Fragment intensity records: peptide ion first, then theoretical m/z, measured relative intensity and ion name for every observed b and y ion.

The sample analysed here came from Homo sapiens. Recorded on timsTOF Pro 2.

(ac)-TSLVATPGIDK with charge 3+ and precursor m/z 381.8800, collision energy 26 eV
262.140 1000 [y2] | 375.224 790 [y3] | 400.729 926 [y8++] | 432.245 827 [y4] | 457.271 771 [y9++] | 514.287 926 [b5] |
529.298 704 [y5] | 701.383 605 [y7]

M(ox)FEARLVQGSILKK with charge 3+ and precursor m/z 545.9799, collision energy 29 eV
275.208 487 [y2] | 295.111 321 [b2] | 323.218 202 [y6++] | 326.150 942 [b5++] | 382.692 412 [b6++] | 388.292 368 [y3] |
424.154 242 [b3] | 432.226 458 [b7++] | 496.255 206 [b8++] | 501.376 408 [y4] | 524.766 610 [b9++] | 568.282 300 [b10++] |
571.374 523 [y10++] | 588.408 105 [y5] | 606.893 1000 [y11++] | 624.824 462 [b11++] | 645.429 394 [y6] | 671.414 137 [y12++] |
744.948 390 [y13++] | 745.413 383 [b13++] | 764.376 314 [b6] | 773.488 354 [y7] | 863.444 245 [b7] | 872.556 188 [y8] |
1135.556 350 [b10] | 1248.641 199 [b11]

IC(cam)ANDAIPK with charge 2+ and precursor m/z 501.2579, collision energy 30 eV
244.166 844 [y2] | 274.122 531 [b2] | 345.159 305 [b3] | 428.287 393 [y4] | 543.314 332 [y5] | 574.229 412 [b5] |
645.266 798 [b6] | 657.357 321 [y6] | 728.394 1000 [y7] | 758.350 275 [b7] | 888.424 443 [y8]

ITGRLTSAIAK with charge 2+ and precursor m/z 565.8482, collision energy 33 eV
218.150 339 [y2] | 331.234 347 [y3] | 402.271 205 [y4] | 428.262 197 [b4] | 489.303 221 [y5] | 541.346 208 [b5] |
590.351 100 [y6] | 642.393 250 [b6] | 703.435 255 [y7] | 729.425 113 [b7] | 800.462 1000 [b8] | 859.536 163 [y8] |
913.547 924 [b9] | 916.557 195 [y9] | 984.584 724 [b10] | 1017.605 158 [y10]

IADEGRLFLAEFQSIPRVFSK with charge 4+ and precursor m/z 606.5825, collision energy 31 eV
531.309 640 [y9++] | 543.801 926 [b10++] | 669.364 765 [y11++] | 704.883 397 [y12++] | 733.436 956 [y6] | 755.405 221 [b7] |
761.425 728 [y13++] | 789.402 323 [b14++] | 846.520 757 [y7] | 902.473 419 [b8] | 933.552 1000 [y8] | 969.552 522 [y16++] |
1061.610 735 [y9] | 1215.637 434 [b11]

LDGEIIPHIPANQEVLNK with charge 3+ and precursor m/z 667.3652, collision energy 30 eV
229.118 585 [b2] | 374.240 442 [y3] | 415.182 238 [b4] | 438.235 851 [b8++] | 473.308 260 [y4] | 494.777 508 [b9++] |
506.775 602 [y9++] | 528.266 514 [b5] | 543.303 663 [b10++] | 602.351 403 [y5] | 631.846 525 [y11++] | 641.350 315 [b6] |
680.373 790 [y12++] | 699.872 563 [b13++] | 730.409 227 [y6] | 736.915 690 [y13++] | 793.457 878 [y14++] | 844.452 530 [y7] |
857.978 409 [y15++] | 875.462 282 [b8] | 886.489 1000 [y16++] | 915.489 619 [y8] | 944.002 707 [y17++] | 988.546 530 [b9] |
1012.542 613 [y9] | 1156.636 376 [b11] | 1359.738 254 [y12]

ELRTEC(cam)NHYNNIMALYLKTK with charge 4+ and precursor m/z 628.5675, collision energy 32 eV
376.255 584 [y3] | 489.340 451 [y4] | 629.325 686 [b5] | 652.403 1000 [y5] | 659.286 588 [b10++] | 716.307 40 [b11++] |
765.487 389 [y6] | 772.849 358 [b12++] | 836.524 367 [y7] | 838.369 597 [b13++] | 861.953 367 [y14++] | 873.888 336 [b14++] |
930.430 381 [b15++] | 967.565 327 [y8]

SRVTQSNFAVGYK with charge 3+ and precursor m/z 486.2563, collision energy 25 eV
286.661 405 [b5++] | 310.176 138 [y2] | 330.177 55 [b6++] | 342.689 358 [y6++] | 343.209 303 [b3] | 367.198 504 [y3] |
399.711 421 [y7++] | 444.257 515 [b4] | 460.733 350 [b8++] | 466.266 1000 [y4] | 496.251 72 [b9++] | 537.303 397 [y5] |
572.315 273 [b5] | 607.314 383 [y11++] | 659.347 248 [b6] | 684.372 928 [y6] | 685.365 231 [y12++] | 773.390 383 [b7] |
798.414 295 [y7] | 885.446 215 [y8] | 920.458 94 [b8] | 991.496 262 [b9] | 1013.505 278 [y9]

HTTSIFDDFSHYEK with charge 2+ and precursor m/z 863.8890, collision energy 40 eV
239.114 1000 [b2] | 340.162 390 [b3] | 427.194 427 [b4] | 439.219 721 [y3] | 540.278 757 [b5] | 576.278 904 [y4] |
663.310 463 [y5] | 687.346 250 [b6] | 802.373 279 [b7] | 810.378 331 [y6] | 917.400 735 [b8] | 925.405 382 [y7] |
1040.432 765 [y8] | 1064.468 404 [b9] | 1151.500 272 [b10] | 1187.500 456 [y9] | 1288.559 412 [b11] | 1300.584 265 [y10] |
1387.616 360 [y11] | 1451.623 574 [b12] | 1488.664 390 [y12] | 1589.712 456 [y13]

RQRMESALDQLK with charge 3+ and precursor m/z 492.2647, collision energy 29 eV
252.145 131 [y4++] | 260.197 139 [y2] | 285.167 134 [b2] | 351.179 82 [b5++] | 388.255 99 [y3] | 394.695 142 [b6++] |
430.214 445 [b7++] | 441.268 61 [b3] | 486.756 181 [b8++] | 503.282 94 [y4] | 544.269 1000 [b9++] | 608.299 583 [b10++] |
616.366 136 [y5] | 659.843 61 [y11++] | 664.841 226 [b11++] | 687.404 66 [y6] | 701.351 75 [b5] | 774.436 87 [y7] |
903.478 65 [y8] | 1034.519 54 [y9] | 1087.531 53 [b9] | 1215.590 21 [b10]

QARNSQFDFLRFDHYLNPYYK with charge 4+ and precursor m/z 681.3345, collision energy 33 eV
310.176 459 [y2] | 343.172 535 [b6++] | 473.239 324 [y3] | 547.754 303 [b9++] | 549.274 773 [y8++] | 557.279 454 [b5] |
570.292 146 [y4] | 682.347 627 [b11++] | 684.335 541 [y5] | 685.338 481 [b6] | 797.419 476 [y6] | 813.395 1000 [b13++] |
814.915 497 [y12++] | 881.924 616 [b14++] | 888.449 108 [y13++] | 945.962 903 [y14++] | 947.433 168 [b8] | 960.483 514 [y7] |
963.456 546 [b15++] | 1019.497 400 [y15++] | 1019.998 465 [b16++] | 1077.019 400 [b17++] | 1097.542 368 [y8] | 1363.687 227 [b11]

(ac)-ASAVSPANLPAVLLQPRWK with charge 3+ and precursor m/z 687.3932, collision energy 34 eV
272.124 157 [b3] | 371.193 516 [b4] | 458.225 604 [b5] | 555.277 591 [b6] | 586.346 503 [y4] | 604.369 516 [y10++] |
714.405 358 [y5] | 801.978 1000 [y14++] | 827.489 591 [y6] | 845.494 126 [y15++] | 853.441 560 [b9] | 930.546 698 [y17++] |
940.573 465 [y7] | 957.533 396 [b18++] | 1021.531 271 [b11] | 1110.678 409 [y9] | 1120.600 239 [b12] | 1207.731 283 [y10] |
1320.815 157 [y11]

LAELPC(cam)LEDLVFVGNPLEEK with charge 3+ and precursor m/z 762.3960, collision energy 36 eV
427.255 520 [b4] | 524.308 537 [b5] | 615.335 729 [y5] | 680.361 475 [y12++] | 684.339 384 [b6] | 729.378 141 [y6] |
786.399 1000 [y7] | 797.423 192 [b7] | 885.468 435 [y8] | 926.465 339 [b8] | 986.508 616 [y17++] | 1032.536 638 [y9] |
1041.492 508 [b9] | 1131.604 119 [y10] | 1154.576 215 [b10] | 1253.645 226 [b11]